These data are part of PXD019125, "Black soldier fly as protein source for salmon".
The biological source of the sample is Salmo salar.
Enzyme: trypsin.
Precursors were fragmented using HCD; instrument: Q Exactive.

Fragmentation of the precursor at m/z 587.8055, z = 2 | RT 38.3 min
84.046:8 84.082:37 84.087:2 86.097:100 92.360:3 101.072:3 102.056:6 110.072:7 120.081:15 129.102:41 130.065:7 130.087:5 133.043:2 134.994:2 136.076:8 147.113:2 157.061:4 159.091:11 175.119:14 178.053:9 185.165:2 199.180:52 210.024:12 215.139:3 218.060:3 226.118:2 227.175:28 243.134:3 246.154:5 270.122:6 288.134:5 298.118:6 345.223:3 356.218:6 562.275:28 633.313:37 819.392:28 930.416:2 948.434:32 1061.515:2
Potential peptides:
  LLEWAGC(cam)VAR, firm
PTMs: carbamidomethylation on C7
Elemental formula: C52H83N15O14S
Monoisotopic mass: 1173.5965 Da
Error: -0.0 ppm
Share of listed intensity explained: 68%
Order not shown by the fragments: G6-C7
Peak assignments: [(84.046, "immonium E-H2O"), (86.097, "immonium L/I"), (102.056, "immonium E"), (133.043, "immonium C(cam)"), (159.091, "immonium W"), (175.119, "y1"), (199.180, "a2"), (215.139, "int(LE-CO)"), (218.060, "int(GC(cam))"), (227.175, "b2"), (243.134, "int(LE)"), (246.154, "y2"), (345.223, "y3"), (356.218, "b3"), (562.275, "y5"), (633.313, "y6"), (819.392, "y7"), (930.416, "y8-H2O"), (948.434, "y8"), (1061.515, "y9")]